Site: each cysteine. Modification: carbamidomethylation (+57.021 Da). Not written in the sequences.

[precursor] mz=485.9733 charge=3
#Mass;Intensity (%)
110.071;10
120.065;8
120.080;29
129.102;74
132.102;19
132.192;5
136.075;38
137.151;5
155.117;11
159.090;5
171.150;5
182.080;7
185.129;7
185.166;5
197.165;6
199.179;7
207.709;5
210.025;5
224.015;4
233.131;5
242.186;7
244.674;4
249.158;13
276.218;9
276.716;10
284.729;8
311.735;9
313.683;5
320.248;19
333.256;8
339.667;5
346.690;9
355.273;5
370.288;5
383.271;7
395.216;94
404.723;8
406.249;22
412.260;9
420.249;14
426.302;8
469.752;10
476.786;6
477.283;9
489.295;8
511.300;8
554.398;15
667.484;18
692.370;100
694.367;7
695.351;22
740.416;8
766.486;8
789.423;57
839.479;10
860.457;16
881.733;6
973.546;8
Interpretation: KIKIIAPPERKY
Estimated confidence: confident, 99%
Molecular formula: C69H118N18O16
Explained intensity: 44%
Cleavages seen: 6 of 11
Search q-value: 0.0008
Stretches of unproven order: K1-I2, K3-I4, P8-K11
Matched peaks: 136.075 = Imm-Y; 182.080 = y1; 185.129 = int IA; 242.186 = b2; 346.690 = y5^2+; 395.216 = y6^2+; 511.300 = int PERK; 667.484 = b6; 692.370 = y5; 789.423 = y6; 860.457 = y7; 973.546 = y8

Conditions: Species: Homo sapiens. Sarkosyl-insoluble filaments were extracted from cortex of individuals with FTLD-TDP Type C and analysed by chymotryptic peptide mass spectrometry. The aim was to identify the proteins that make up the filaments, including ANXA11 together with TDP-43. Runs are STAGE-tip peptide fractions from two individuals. Conditions of this sample: material: prefrontal cortex, sarkosyl-insoluble filament extract; clinical group: FTLD-TDP type C; extract: sarkosyl-insoluble, chymotrypsin digest; fraction: 5. Cleavage enzyme: chymotrypsin. Setup: Q Exactive Plus, HCD.